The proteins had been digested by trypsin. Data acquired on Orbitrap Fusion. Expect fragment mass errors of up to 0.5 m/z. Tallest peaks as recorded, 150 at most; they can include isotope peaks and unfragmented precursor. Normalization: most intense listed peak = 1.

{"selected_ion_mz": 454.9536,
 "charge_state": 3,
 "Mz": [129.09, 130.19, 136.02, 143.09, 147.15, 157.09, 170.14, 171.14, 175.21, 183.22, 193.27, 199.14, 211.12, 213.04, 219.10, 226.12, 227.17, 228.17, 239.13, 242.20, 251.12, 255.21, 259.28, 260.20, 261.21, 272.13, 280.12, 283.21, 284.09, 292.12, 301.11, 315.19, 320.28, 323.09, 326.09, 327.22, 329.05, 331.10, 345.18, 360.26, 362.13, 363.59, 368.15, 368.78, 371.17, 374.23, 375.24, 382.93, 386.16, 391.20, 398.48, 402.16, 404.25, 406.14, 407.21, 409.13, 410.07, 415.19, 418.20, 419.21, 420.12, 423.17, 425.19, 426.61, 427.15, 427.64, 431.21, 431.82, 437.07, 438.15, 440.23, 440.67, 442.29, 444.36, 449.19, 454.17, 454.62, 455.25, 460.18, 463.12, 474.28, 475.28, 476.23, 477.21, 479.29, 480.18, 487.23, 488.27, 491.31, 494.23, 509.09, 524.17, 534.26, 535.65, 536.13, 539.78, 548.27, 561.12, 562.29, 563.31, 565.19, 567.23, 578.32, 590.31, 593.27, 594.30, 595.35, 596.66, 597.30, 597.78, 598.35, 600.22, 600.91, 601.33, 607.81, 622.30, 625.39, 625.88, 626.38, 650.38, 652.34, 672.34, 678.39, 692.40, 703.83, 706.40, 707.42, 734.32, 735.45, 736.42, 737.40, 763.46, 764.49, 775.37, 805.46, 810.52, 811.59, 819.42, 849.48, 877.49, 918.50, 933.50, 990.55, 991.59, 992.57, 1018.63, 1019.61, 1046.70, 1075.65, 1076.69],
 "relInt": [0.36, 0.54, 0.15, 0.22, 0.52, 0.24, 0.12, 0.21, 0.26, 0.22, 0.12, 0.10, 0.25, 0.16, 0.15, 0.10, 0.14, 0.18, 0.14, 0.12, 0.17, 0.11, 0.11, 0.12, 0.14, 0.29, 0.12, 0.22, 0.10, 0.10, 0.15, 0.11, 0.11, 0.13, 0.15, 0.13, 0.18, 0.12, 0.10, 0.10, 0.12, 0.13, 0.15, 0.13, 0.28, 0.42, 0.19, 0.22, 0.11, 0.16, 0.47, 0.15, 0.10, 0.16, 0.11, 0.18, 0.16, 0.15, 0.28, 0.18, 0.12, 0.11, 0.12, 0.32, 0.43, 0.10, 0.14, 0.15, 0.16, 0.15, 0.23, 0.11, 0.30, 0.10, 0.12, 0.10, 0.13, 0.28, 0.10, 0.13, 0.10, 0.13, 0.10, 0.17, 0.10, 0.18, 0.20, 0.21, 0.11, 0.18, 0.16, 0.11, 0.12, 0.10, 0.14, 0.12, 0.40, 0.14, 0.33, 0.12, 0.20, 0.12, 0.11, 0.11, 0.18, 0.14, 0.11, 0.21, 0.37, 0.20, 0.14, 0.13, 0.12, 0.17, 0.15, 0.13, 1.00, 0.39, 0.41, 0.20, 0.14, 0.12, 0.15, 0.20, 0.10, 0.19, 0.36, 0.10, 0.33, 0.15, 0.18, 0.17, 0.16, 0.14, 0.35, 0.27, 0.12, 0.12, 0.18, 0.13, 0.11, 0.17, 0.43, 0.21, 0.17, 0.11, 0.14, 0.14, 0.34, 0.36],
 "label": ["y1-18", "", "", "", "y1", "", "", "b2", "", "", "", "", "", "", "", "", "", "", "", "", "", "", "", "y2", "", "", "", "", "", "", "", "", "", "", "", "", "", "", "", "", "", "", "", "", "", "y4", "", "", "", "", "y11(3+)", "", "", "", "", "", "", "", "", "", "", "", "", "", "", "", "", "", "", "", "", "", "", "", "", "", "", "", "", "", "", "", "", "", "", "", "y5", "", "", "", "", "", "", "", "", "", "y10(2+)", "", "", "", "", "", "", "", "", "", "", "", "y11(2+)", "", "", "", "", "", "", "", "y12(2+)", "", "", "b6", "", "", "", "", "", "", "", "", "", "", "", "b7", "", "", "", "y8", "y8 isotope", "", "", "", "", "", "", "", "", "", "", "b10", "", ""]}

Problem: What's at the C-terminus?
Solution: K, lysine.

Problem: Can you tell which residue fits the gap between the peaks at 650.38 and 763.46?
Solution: It works out to 113.08, which fits leucine or isoleucine (L/I) (residue mass 113.08).

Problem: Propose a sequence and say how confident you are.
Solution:
  LGPERPLILGGIK (0.99)

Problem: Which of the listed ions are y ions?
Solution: y1, y2, y4, y5, y8, y10, y11 and y12.

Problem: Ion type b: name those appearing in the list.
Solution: b2, b6, b7 and b10.